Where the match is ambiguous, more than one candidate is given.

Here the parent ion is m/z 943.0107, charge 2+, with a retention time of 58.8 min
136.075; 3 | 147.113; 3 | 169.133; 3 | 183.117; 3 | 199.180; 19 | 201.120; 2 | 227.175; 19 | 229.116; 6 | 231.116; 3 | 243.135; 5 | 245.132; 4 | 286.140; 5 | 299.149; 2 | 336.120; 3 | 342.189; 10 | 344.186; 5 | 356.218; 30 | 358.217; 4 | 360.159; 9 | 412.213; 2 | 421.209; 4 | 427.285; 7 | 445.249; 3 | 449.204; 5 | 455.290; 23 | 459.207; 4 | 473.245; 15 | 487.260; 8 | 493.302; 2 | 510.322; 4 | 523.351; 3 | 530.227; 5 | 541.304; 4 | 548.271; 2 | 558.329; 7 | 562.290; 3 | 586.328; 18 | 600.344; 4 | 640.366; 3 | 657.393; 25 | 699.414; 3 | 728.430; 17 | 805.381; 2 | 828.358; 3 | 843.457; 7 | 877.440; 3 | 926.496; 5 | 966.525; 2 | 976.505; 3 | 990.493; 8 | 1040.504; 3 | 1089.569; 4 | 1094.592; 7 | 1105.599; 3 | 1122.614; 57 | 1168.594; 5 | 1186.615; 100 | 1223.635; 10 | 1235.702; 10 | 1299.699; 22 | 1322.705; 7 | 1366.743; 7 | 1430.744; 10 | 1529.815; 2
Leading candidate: LIEVMLPVM[Oxidation]DAPSNLVK, firm, 99%
Elemental formula: C84H145N19O25S2
Theoretical neutral mass: 1884.0100 Da
Precursor mass error: -1.7 ppm
Matched intensity: 76%
Bonds covered: 11 of 16
Precursor neutral mass: 1884.007 Da
Residues whose order the peaks leave open: P12-V16
Marked peaks:
136.075; 3 "unassigned" | 147.113; 3 "y1" | 169.133; 3 "unassigned" | 183.117; 3 "unassigned" | 199.180; 19 "a2" | 201.120; 2 "unassigned" | 227.175; 19 "b2" | 229.116; 6 "internal EV" | 231.116; 3 "internal VM" | 243.135; 5 "internal IE" | 245.132; 4 "internal ML" | 286.140; 5 "unassigned" | 299.149; 2 "unassigned" | 336.120; 3 "unassigned" | 342.189; 10 "unassigned" | 344.186; 5 "unassigned" | 356.218; 30 "b3" | 358.217; 4 "unassigned" | 360.159; 9 "internal EVM" | 412.213; 2 "unassigned" | 421.209; 4 "unassigned" | 427.285; 7 "unassigned" | 445.249; 3 "unassigned" | 449.204; 5 "unassigned" | 455.290; 23 "b4" | 459.207; 4 "unassigned" | 473.245; 15 "internal IEVM" | 487.260; 8 "unassigned" | 493.302; 2 "unassigned" | 510.322; 4 "unassigned" | 523.351; 3 "unassigned" | 530.227; 5 "internal PVM[Oxidation]DA" | 541.304; 4 "unassigned" | 548.271; 2 "unassigned" | 558.329; 7 "a5" | 562.290; 3 "unassigned" | 586.328; 18 "b5" | 600.344; 4 "unassigned" | 640.366; 3 "y6-17" | 657.393; 25 "y6" | 699.414; 3 "b6" | 728.430; 17 "y7" | 805.381; 2 "unassigned" | 828.358; 3 "unassigned" | 843.457; 7 "y8" | 877.440; 3 "unassigned" | 926.496; 5 "y9-64" | 966.525; 2 "unassigned" | 976.505; 3 "unassigned" | 990.493; 8 "y9" | 1040.504; 3 "unassigned" | 1089.569; 4 "y10" | 1094.592; 7 "unassigned" | 1105.599; 3 "unassigned" | 1122.614; 57 "y11-64" | 1168.594; 5 "y11-18" | 1186.615; 100 "y11" | 1223.635; 10 "unassigned" | 1235.702; 10 "y12-64" | 1299.699; 22 "y12" | 1322.705; 7 "unassigned" | 1366.743; 7 "y13-64" | 1430.744; 10 "y13" | 1529.815; 2 "y14"

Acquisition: Digested with trypsin.